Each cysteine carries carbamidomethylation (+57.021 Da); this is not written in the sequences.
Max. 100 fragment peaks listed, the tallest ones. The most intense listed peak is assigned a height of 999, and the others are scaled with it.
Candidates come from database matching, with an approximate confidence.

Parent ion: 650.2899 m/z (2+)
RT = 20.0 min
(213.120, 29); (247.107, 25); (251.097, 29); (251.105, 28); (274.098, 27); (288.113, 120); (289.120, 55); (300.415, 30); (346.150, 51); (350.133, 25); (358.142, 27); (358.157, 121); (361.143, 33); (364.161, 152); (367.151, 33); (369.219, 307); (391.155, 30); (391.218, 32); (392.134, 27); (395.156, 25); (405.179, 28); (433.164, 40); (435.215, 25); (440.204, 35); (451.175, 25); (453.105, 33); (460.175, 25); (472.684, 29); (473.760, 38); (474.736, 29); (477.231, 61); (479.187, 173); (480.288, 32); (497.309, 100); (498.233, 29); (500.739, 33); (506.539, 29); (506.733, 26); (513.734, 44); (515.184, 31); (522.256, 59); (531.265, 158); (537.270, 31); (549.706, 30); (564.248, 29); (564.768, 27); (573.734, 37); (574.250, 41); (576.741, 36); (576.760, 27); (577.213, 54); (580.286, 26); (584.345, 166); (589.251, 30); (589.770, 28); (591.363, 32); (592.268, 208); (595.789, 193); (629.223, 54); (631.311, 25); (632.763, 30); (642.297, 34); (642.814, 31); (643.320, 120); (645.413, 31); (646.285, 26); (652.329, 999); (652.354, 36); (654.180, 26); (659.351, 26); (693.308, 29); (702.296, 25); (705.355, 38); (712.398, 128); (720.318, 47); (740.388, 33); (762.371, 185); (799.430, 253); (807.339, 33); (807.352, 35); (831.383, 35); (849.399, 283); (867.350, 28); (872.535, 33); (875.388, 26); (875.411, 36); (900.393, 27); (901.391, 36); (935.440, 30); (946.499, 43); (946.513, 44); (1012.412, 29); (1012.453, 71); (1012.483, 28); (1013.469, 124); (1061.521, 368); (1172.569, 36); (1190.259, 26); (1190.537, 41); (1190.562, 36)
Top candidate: TGEYSGIIDCGK
Estimated confidence: 99%
Modifications: only the fixed ones | Chemical formula: C54H86N14O21S | Monoisotopic mass: 1298.5813 Da | Mass error: -12.3 ppm | Explained intensity: 22% | Bond coverage: 7 of 11 | Order taken from the database: T1-E3, C10-K12
Fragment assignments:
288.11 b3
346.15 y3-H2O
364.16 y3
433.16 b4-H2O
451.18 b4
479.19 y4
498.23 y9-NH3(2+)
506.73 y9(2+)
574.25 y5-H2O
577.21 b6-H2O
592.27 y5
705.36 y6
762.37 y7
831.38 y8-H2O
849.40 y8
1012.48 y9

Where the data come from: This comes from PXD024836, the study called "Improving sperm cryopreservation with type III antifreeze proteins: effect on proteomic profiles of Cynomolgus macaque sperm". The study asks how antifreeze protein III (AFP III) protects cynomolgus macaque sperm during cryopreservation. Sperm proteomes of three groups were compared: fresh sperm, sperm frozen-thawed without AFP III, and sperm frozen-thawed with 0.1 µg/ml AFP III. Experimental condition: organism: Macaca fascicularis; material: sperm. Digestion protease: trypsin. Note that the instrument was timsTOF Pro.